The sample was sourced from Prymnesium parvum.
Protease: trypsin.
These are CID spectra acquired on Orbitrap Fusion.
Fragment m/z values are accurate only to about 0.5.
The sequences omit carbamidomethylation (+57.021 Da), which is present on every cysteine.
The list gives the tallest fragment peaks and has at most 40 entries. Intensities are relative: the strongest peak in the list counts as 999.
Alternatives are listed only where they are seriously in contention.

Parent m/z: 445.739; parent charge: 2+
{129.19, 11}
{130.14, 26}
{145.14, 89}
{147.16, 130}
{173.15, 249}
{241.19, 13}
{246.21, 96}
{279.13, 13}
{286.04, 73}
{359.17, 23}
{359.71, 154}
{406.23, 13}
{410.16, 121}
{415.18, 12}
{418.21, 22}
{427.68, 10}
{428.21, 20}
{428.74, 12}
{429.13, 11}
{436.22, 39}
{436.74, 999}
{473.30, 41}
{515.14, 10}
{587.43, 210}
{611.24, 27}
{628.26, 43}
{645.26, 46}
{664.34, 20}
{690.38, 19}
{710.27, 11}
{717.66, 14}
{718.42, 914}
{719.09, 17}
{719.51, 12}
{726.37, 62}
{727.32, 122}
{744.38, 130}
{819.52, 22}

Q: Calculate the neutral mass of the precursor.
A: The neutral mass is 889.463 Da, from (m/z − 1.00728) × 2.

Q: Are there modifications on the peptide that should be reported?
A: Modifications to report: none.

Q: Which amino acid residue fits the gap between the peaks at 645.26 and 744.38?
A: The gap amounts to 99.12; the matching residue is valine (V) at residue mass 99.07.

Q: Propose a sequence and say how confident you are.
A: ATMNNLVK
Confidence: confident

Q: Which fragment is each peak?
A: 436.74 (prec-18^2), 718.42 (y(6)), 173.15 (b(2)), 587.43 (y(5)), 359.71 (y(6)^2), 147.16 (y(1)), 744.38 (b(7)), 727.32 (b(7)-17), 410.16 (y(7)^2), 246.21 (y(2)), 145.14 (a(2)), 286.04 (b(3)-18), 726.37 (b(7)-18), 645.26 (b(6)), 628.26 (b(6)-17), 473.30 (y(4)), 130.14 (y(1)-17), 359.17 (y(3)), 418.21 (b(4)), 819.52 (y(7))